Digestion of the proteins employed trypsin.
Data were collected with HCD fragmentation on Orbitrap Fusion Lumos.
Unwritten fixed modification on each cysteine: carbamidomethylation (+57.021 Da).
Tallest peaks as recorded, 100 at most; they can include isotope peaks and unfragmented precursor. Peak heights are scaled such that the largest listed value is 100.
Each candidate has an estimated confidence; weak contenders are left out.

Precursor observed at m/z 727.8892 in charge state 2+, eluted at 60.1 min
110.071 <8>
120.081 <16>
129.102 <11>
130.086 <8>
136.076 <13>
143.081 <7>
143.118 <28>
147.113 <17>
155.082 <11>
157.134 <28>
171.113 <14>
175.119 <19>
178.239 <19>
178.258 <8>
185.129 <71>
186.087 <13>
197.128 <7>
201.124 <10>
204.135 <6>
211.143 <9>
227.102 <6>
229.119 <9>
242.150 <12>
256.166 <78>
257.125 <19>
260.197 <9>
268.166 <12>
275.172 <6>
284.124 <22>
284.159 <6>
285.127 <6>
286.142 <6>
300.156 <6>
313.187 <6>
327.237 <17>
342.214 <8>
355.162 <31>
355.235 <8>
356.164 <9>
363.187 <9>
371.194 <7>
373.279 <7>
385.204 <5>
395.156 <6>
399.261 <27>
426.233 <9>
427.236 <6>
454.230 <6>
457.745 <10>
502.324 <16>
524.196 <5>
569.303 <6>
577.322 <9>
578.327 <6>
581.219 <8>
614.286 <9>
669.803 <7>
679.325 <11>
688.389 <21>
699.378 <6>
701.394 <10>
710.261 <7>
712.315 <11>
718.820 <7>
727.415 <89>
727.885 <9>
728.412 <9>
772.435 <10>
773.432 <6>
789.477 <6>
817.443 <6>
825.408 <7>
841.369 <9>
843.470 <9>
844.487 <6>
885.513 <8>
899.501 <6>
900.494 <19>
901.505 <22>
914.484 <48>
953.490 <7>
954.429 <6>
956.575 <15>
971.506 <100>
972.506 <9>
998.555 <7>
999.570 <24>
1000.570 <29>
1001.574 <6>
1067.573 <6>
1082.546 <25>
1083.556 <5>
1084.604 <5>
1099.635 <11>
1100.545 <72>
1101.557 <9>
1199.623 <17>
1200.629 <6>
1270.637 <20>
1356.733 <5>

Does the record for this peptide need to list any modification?
No reportable modification.

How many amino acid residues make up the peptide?
Residue count: 14.

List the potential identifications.
LAAVEGPEGEELLK (near certain, 99%)

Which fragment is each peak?
147.113 is y1; 260.197 is y2; 373.279 is y3; 502.324 is y4; 688.389 is y6; 914.484 is y8; 457.745 is y8^2; 971.506 is y9; 1100.545 is y10; 1199.623 is y11; 185.129 is b2; 256.166 is b3; 355.235 is b4; 129.102 is y1-18; 130.086 is y1-17; 953.490 is y9-18; 1082.546 is y10-18; 157.134 is a2; 327.237 is a4; 143.081 is internal AA; 143.118 is internal AV-28; 155.082 is internal GP; 171.113 is internal AV; 201.124 is internal VE-28; 227.102 is internal PE; 229.119 is internal VE; 242.150 is internal AAV; 284.124 is internal EGP; 286.142 is internal VEG; 300.156 is internal AVE; 371.194 is internal AAVE; 285.127 is internal EGP 13C; 972.506 is y9 13C; 1083.556 is y10-18 13C; 1101.557 is y10 13C; 1200.629 is y11 13C

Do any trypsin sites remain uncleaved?
No, none.

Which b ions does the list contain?
b2, b3 and b4.

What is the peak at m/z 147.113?
The peak at m/z 147.113 is assigned to y1, which represents the last residue (K), charge 1+.

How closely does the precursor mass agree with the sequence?
The calculated m/z comes out at 727.8905, for an error of -1.8 ppm.